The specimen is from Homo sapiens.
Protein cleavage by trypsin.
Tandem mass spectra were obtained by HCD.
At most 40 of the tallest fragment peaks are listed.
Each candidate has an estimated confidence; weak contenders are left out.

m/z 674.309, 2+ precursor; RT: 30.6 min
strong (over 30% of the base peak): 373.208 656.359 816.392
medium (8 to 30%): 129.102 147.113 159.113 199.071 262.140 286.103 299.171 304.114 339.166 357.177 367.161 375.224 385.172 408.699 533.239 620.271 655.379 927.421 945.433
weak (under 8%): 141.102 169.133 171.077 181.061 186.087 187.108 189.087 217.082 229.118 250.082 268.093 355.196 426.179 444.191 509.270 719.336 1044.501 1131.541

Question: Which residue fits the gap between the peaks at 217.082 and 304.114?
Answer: For a gap of 87.032, the match is serine (S), with residue mass 87.032.

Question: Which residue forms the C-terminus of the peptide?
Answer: Residue: lysine (K).

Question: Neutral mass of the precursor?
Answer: 1346.603 Da, where the mass equals 2 times (m/z − 1.00728).

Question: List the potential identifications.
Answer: ESSVEPVSC(+57.02)PEK
Conf.: very strong

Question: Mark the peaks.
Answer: 147.113 is y1, 373.208 is y3, 533.239 is y4, 620.271 is y5, 719.336 is y6, 816.392 is y7, 408.699 is y7^2, 945.433 is y8, 1044.501 is y9, 1131.541 is y10, 217.082 is b2, 304.114 is b3, 129.102 is y1-H2O, 355.196 is y3-H2O, 927.421 is y8-H2O, 199.071 is b2-H2O, 286.103 is b3-H2O, 385.172 is b4-H2O, 189.087 is a2, 159.113 is internal SV-CO, 187.108 is internal SV, 229.118 is internal VE, 444.191 is internal PVSC(+57.02)

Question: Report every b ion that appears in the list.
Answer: b2 and b3.

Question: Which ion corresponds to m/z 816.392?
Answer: The identity of the m/z 816.392 peak is y7: the last 7 residues (PVSCPEK), charge 1+.

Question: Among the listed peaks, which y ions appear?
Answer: y1, y3, y4, y5, y6, y7, y8, y9 and y10.